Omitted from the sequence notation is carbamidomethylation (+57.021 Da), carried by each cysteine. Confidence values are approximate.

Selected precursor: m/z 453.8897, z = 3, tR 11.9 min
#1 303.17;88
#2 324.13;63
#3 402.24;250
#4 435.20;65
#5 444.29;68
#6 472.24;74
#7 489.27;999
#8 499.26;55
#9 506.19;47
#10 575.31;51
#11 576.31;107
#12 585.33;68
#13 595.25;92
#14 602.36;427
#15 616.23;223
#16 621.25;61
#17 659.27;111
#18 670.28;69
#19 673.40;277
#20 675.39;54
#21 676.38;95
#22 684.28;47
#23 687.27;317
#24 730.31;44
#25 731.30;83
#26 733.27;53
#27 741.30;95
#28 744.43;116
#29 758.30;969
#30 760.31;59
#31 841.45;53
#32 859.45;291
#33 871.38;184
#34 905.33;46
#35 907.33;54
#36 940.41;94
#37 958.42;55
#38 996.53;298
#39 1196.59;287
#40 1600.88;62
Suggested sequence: YEAHDAALSVQR, probability 99%
Modifications: none; Chemical formula: C58H90N18O20; Monoisotopic mass: 1358.6579 Da; Precursor error: -7.8 ppm; Matched intensity: 81%; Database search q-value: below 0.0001; Protein match: Fatty acid synthase subunit alpha (PDIGIT_LOCUS13350, A0A9W4UQV6); Protein positions: 65-76; Taxon: Periconia digitata; Measured neutral mass: 1358.647 Da; Order taken from the database: E2-A3, Q11-R12
Explained peaks:
#1 303.17;88 y2
#2 324.13;63 AHD internal
#3 402.24;250 y3
#4 435.20;65 unassigned
#5 444.29;68 unassigned
#6 472.24;74 y4-NH3
#7 489.27;999 y4
#8 499.26;55 unassigned
#9 506.19;47 unassigned
#10 575.31;51 unassigned
#11 576.31;107 unassigned
#12 585.33;68 y5-NH3
#13 595.25;92 unassigned
#14 602.36;427 y5
#15 616.23;223 b5
#16 621.25;61 unassigned
#17 659.27;111 a6
#18 670.28;69 unassigned
#19 673.40;277 y6
#20 675.39;54 unassigned
#21 676.38;95 unassigned
#22 684.28;47 unassigned
#23 687.27;317 b6
#24 730.31;44 a7
#25 731.30;83 unassigned
#26 733.27;53 unassigned
#27 741.30;95 unassigned
#28 744.43;116 y7
#29 758.30;969 b7
#30 760.31;59 unassigned
#31 841.45;53 y8-H2O
#32 859.45;291 y8
#33 871.38;184 b8
#34 905.33;46 unassigned
#35 907.33;54 unassigned
#36 940.41;94 b9-H2O
#37 958.42;55 b9
#38 996.53;298 y9
#39 1196.59;287 y11
#40 1600.88;62 unassigned

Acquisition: The sample is from Periconia digitata. Sample conditions: strain: Y3 (CNCM I-4278); material: mycelium. The digest was prepared with trypsin. Mass spectrometer: timsTOF Pro.